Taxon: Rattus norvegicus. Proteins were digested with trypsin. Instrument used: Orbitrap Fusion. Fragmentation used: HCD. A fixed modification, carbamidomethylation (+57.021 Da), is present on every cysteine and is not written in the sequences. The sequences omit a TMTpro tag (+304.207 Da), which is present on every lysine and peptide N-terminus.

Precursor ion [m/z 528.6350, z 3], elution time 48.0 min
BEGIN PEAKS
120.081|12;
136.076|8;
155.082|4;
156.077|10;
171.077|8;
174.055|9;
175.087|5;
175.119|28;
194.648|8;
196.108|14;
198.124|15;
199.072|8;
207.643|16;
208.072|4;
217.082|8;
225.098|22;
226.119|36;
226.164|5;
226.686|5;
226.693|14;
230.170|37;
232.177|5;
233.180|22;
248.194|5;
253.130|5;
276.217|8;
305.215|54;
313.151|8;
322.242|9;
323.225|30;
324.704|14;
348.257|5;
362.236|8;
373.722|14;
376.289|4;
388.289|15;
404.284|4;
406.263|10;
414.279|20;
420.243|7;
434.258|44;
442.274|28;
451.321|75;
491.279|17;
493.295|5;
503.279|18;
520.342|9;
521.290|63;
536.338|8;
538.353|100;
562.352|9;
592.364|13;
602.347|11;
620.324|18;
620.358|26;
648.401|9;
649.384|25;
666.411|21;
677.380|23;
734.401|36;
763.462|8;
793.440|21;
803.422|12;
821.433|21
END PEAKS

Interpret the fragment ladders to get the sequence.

For the precursor at m/z 528.6350 in charge state 3+, the neutral mass is 1582.883 Da.

y series, read from the C-terminus, beginning at water plus a proton (19.018):
y1 451.321: +432.303 = K(+304.21)
y2 538.353: +87.032 = S
y3 666.411: +128.058 = Q
y4 763.462: +97.051 = P
MH+ exceeds the last y ion by 820.43, corresponding to an open gap

b ions, from the N-terminus, starting at a proton (1.007):
b1 434.258: +433.251 = E with the terminal +304.21
b2 521.290: +87.032 = S
b3 620.358: +99.068 = V
b4 677.380: +57.022 = G
b5 734.401: +57.021 = G
b6 821.433: +87.032 = S

Sequence matched: ESVGGSPQSK (theoretical mass 1582.881 Da).

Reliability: very high, 99%
Ion assignments: 451.321 is y1; 226.164 is y1++; 538.353 is y2; 666.411 is y3; 763.462 is y4; 434.258 is b1; 521.290 is b2; 620.358 is b3; 677.380 is b4; 734.401 is b5; 821.433 is b6; 520.342 is y2-H2O; 648.401 is y3-H2O; 649.384 is y3-NH3; 324.704 is y3-H2O++; 373.722 is y4-NH3++; 503.279 is b2-H2O; 602.347 is b3-H2O; 803.422 is b6-H2O; 406.263 is a1; 493.295 is a2; 592.364 is a3; 793.440 is a6; 198.124 is int PQ-CO; 226.119 is int PQ; 313.151 is int SPQ; 305.215 is tag ion